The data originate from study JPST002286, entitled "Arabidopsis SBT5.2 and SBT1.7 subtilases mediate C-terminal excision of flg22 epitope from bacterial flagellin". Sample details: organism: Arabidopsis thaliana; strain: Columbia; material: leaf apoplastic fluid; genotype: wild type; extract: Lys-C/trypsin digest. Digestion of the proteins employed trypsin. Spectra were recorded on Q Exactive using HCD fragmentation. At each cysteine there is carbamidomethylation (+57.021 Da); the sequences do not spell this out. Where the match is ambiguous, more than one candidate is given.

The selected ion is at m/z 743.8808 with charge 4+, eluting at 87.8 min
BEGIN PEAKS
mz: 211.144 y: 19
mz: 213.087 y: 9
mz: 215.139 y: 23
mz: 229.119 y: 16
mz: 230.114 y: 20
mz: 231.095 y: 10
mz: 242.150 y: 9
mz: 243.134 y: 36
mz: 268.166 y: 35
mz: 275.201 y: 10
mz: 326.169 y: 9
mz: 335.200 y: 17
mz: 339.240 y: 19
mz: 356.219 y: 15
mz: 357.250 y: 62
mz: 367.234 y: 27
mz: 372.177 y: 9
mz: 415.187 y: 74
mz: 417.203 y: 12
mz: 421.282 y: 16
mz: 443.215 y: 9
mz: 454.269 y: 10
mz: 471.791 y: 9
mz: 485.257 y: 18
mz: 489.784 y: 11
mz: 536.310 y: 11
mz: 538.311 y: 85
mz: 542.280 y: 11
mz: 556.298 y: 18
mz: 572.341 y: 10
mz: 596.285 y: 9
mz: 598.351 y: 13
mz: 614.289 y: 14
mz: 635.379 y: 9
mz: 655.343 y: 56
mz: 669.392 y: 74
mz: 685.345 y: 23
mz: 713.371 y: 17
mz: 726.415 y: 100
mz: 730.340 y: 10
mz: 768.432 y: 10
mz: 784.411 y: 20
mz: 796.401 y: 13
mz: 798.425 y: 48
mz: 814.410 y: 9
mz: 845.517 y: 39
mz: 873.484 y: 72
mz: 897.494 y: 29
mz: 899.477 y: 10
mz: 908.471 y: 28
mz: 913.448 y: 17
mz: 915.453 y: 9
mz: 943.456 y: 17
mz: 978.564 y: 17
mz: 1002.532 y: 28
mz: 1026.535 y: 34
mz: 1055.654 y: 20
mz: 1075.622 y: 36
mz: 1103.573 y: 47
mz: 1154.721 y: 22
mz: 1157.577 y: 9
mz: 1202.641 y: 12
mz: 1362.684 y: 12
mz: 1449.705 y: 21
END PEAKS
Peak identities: {"357.250": "y3", "572.341": "y5", "335.200": "y6(2+)", "726.415": "y7", "873.484": "y8", "1002.532": "y9", "1103.573": "y10", "1202.641": "y11", "1362.684": "y12", "1449.705": "y13", "908.471": "y17(2+)", "243.134": "b2", "356.219": "b3", "485.257": "b4", "598.351": "b5", "798.425": "b7", "897.494": "b8", "1026.535": "b9", "1157.577": "b10", "339.240": "y3-H2O", "215.139": "a2", "211.144": "int(PL)", "229.119": "int(EV)", "268.166": "int(PGL)", "367.234": "int(PGLV)", "372.177": "int(EIE)", "443.215": "int(ELAE)", "454.269": "int(PGLVS)"}
Matches:
- LEIELAEVEMPGLVSCVTEFGPSQPLK [near certain, 99%]
Chemical formula: C132H214N30O43S2; Mass error: +0.6 ppm; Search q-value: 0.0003; Protein match: Adenosylhomocysteinase 2 (SAHH2, Q9LK36); Protein positions: 27-53; Order not fixed by the main ion series: L1-E2, A6-E7, P11-V14, S23-Q24, P25-K27